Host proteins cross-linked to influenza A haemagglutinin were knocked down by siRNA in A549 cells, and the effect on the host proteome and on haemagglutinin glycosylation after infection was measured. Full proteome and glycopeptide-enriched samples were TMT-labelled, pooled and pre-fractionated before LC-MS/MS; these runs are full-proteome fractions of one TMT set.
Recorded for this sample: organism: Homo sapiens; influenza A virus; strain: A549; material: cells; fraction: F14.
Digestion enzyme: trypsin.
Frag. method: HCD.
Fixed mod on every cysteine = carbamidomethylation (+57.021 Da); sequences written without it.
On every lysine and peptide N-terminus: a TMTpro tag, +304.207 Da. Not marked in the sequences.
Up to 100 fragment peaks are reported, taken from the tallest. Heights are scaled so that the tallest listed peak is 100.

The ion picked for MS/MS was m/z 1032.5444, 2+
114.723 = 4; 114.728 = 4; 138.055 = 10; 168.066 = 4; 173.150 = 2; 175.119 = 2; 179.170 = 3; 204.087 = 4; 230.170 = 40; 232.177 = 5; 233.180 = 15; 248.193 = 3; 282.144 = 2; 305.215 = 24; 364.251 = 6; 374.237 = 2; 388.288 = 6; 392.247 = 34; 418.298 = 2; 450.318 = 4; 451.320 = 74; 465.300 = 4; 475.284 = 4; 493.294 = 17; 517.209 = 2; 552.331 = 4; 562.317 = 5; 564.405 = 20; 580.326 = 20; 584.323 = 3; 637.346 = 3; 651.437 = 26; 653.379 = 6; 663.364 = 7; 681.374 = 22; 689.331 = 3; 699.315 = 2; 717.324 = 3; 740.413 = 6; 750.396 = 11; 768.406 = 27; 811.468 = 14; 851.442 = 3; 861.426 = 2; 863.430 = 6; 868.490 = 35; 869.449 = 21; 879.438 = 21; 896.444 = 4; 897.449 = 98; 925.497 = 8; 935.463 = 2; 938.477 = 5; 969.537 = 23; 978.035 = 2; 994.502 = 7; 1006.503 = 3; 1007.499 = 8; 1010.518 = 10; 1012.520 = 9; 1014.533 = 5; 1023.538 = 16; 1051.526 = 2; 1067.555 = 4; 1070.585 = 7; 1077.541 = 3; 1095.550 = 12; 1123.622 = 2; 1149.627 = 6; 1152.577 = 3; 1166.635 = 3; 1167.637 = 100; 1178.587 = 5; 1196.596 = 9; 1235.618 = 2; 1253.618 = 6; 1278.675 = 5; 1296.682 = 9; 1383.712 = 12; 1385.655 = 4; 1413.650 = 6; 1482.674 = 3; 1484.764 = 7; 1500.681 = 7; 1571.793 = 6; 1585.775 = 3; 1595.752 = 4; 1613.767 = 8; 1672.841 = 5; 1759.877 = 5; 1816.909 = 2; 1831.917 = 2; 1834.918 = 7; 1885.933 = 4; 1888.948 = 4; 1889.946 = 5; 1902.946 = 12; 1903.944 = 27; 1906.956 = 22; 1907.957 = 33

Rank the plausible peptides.
STSTSEPTTGCSLK
Match confidence: confident

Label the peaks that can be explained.
451.320: y1
564.405: y2
651.437: y3
811.468: y4
868.490: y5
969.537: y6
1070.585: y7
1167.637: y8
584.323: y8^2+
1296.682: y9
1383.712: y10
1484.764: y11
1571.793: y12
1672.841: y13
392.247: b1
493.294: b2
580.326: b3
681.374: b4
768.406: b5
897.449: b6
994.502: b7
1095.550: b8
1196.596: b9
1253.618: b10
1413.650: b11
1500.681: b12
1613.767: b13
1149.627: y8-H2O
1278.675: y9-H2O
475.284: b2-H2O
562.317: b3-H2O
663.364: b4-H2O
750.396: b5-H2O
879.438: b6-H2O
1077.541: b8-H2O
1178.587: b9-H2O
1235.618: b10-H2O
1482.674: b12-H2O
1595.752: b13-H2O
364.251: a1
465.300: a2
552.331: a3
653.379: a4
740.413: a5
869.449: a6
1067.555: a8
1385.655: a11
1585.775: a13
1023.538: precursor-H2O^2+
517.209: int(PTTGC)
305.215: intact tag

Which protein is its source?
Zinc finger protein 280C (ZNF280C, Q8ND82, Homo sapiens), residues 724 to 737.

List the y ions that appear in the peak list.
y1, y2, y3, y4, y5, y6, y7, y8, y9, y10, y11, y12 and y13.

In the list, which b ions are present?
b1, b2, b3, b4, b5, b6, b7, b8, b9, b10, b11, b12 and b13.

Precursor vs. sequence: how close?
The theoretical value, m/z 1032.5424, yields a relative error of +2.0 ppm.